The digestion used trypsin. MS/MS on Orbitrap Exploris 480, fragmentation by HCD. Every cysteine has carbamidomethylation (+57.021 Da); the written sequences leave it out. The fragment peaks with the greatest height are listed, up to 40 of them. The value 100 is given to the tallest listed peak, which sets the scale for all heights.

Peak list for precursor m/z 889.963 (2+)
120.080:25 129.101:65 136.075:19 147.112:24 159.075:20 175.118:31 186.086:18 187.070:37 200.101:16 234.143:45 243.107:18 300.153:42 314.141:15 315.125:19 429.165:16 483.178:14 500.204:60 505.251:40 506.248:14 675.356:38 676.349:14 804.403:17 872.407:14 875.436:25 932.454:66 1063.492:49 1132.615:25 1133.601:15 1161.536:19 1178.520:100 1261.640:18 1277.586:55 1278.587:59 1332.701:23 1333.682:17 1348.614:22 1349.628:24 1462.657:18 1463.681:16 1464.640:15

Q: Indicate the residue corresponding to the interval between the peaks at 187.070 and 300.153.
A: They sit 113.083 apart, and that matches leucine or isoleucine (L/I) (residue mass 113.084).

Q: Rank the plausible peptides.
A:
1) ADIFAEGDKVDVTAISK - 99%

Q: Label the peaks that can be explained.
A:
y1-18 129.101
y2 234.143
b3 300.153
b2 187.070
y11 1132.615
F immonium 120.080
y1 147.112
y13 1332.701
a2 159.075
b11 1161.536

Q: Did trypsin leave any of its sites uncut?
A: 1 found, after K9.

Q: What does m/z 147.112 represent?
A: m/z 147.112 is identified as y1, representing the last residue (K), charge 1+.

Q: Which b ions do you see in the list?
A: b2, b3 and b11.